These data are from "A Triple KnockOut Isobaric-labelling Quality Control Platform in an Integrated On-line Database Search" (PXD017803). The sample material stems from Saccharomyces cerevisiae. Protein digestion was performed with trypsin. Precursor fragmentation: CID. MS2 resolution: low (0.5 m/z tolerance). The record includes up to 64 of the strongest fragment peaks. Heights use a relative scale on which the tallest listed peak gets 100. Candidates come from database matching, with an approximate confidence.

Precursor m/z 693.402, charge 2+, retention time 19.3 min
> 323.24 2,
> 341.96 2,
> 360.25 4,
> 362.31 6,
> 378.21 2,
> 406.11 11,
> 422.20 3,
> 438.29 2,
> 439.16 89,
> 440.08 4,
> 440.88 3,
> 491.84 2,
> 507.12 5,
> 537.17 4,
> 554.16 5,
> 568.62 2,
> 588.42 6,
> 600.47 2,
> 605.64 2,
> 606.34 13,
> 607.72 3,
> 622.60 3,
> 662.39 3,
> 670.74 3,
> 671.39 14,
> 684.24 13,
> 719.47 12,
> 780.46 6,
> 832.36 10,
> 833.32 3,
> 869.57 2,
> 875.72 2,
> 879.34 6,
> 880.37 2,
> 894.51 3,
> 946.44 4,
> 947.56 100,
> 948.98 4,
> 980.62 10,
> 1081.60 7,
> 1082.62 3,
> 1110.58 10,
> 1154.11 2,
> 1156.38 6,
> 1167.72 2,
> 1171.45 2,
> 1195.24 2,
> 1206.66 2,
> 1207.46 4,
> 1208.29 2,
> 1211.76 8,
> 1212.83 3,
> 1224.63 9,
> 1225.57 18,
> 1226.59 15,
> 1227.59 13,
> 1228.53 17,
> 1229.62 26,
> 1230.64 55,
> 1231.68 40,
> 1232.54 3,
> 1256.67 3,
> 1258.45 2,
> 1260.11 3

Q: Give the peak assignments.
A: 947.56 is b6, 439.16 is y3, 684.24 is precursor-H2O++, 606.34 is b3, 719.47 is b4, 406.11 is b1, 1110.58 is b7, 832.36 is b5, 980.62 is y8, 1211.76 is b8, 780.46 is y6, 588.42 is b3-H2O, 879.34 is y7, 507.12 is b2, 554.16 is y4, 537.17 is y4-NH3, 440.08 is y3 13C, 833.32 is b5 13C, 1212.83 is b8 13C, 422.20 is y3-NH3, 378.21 is a1, 880.37 is y7 13C

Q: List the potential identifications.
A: (itraq8)-TTVLLDYTR [almost certain]

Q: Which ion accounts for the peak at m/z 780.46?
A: Identity of m/z 780.46: y6 - the last 6 residues (LLDYTR), charge 1+.

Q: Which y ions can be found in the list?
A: y3, y4, y6, y7 and y8.

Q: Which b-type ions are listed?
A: b1, b2, b3, b4, b5, b6, b7 and b8.

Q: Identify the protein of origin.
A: Nicotinamidase (PNC1, P53184), residues 182 to 190.